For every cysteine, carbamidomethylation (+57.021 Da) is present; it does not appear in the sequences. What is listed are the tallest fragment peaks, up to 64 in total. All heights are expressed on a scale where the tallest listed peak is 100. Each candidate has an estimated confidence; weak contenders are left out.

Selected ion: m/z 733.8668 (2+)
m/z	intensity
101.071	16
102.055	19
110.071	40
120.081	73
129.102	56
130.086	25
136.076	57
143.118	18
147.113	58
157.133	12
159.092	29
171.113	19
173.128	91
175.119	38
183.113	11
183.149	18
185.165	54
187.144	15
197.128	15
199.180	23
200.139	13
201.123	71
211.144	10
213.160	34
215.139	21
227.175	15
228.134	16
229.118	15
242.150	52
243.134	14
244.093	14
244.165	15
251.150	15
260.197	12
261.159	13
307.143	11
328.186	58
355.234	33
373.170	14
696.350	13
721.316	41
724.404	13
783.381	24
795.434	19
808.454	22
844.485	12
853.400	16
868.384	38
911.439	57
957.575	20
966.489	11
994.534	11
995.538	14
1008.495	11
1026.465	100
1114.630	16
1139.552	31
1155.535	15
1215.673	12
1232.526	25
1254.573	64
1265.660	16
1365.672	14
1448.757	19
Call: VLDIN(deam)GASCFLTR
Probability: 0.99
Modified residues: deamidation on N5 | Formula: C63H103N17O21S | Calculated monoisotopic mass: 1465.7235 Da | Share of listed intensity explained: 32% | Bonds covered: 7 of 12 | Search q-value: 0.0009 | Source protein: Aminomethyltransferase (LOC104231511, A0A1U7X8P5) | Precursor neutral mass: 1465.719 Da | Order not fixed by the main ion series: V1-L2, G6-A7, C9-T12
Ion assignments: 120.08 imm. F, 175.12 y1+, 185.17 a2+, 213.16 b2+, 244.09 int. N(deam)GA, 328.19 b3+, 696.35 y5+, 783.38 y6+, 911.44 y8+, 1026.47 y9+, 1139.55 y10+, 1254.57 y11+

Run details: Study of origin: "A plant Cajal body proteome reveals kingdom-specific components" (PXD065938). This sample is of Nicotiana benthamiana origin. Experimental condition: material: leaf nuclear fractions and isolated Cajal bodies; extract: fluorescence-activated sorted nuclei and particles, crosslink reversed; method: label-free, Orbitrap Exploris 480, top20 HCD; pooled peak list. The protease here was trypsin. Fragments with a clear isotope pattern were recalculated as singly charged ions.